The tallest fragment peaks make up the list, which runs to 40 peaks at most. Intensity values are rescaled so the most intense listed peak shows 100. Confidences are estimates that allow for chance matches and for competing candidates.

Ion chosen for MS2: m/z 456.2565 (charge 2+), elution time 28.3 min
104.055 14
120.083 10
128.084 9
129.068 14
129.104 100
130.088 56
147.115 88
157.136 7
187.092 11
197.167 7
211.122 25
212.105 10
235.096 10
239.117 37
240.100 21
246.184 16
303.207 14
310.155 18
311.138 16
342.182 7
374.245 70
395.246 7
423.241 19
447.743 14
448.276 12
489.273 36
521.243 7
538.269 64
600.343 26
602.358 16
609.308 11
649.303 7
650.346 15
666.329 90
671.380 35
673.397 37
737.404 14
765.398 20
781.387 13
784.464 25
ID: no confident match

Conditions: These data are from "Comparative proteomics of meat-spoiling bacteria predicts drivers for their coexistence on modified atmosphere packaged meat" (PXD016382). Cells lysed in 8 M urea by bead beating, reduced (DTT), alkylated (chloroacetamide), trypsin digested, desalted; nanoLC C18 50 min gradient on Q Exactive HF-X, DDA, HCD, positive mode, label-free quantification. The sample: material: bacterial cells; medium: meat simulation medium; time: exponential growth phase. The enzyme used for digestion was trypsin. Instrument and fragmentation method: Q Exactive HF-X, HCD.